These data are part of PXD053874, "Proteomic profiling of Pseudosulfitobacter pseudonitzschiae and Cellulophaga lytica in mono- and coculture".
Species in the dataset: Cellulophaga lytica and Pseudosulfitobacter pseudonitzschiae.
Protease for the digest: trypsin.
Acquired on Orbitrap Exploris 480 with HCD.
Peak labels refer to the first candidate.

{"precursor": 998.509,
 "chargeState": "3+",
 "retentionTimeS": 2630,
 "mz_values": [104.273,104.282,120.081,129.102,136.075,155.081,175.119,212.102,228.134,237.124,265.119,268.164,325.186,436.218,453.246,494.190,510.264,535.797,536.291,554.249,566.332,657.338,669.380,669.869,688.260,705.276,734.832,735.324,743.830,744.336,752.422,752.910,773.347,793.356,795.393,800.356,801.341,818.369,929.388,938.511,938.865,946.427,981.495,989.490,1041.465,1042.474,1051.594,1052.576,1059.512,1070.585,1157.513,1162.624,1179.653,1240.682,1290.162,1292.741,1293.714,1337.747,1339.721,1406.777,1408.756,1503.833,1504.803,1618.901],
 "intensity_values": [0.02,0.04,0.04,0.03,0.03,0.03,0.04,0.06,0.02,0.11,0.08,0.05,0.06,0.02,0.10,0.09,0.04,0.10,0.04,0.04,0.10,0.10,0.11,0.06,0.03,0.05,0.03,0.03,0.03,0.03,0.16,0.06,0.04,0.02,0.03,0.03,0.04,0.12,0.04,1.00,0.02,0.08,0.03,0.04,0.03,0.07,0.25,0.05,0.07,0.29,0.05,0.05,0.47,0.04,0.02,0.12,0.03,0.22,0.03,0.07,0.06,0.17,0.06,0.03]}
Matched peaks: 175.119 (y1+), 1070.585 (y10+), 535.797 (y10++), 1240.682 (y12+), 1337.747 (y13+), 669.380 (y13++), 1408.756 (y14+), 1157.513 (b10+), 743.830 (b14++), 793.356 (b15++), 1052.576 (y10-H2O+), 1618.901 (y16-NH3+), 734.832 (b14-H2O++), 735.324 (b14-NH3++), 228.134 (internal LGG), 268.164 (internal VAP), 325.186 (internal VAPG), 120.081 (imm(F)), 744.336 (b14++ iso1)
Potential peptides: {"MSDSNKFSFLGGSQVAPGLPGEDLVTALR": "probable"}
Modifications: none
Monoisotopic mass: 2992.4964 Da
Explained intensity: 24%
Bond coverage: 7 of 28
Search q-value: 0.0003
Source protein: TonB-dependent receptor plug (Celly_0448, F0R9G1)
Position in protein: 785-813
Precursor neutral mass: 2992.505 Da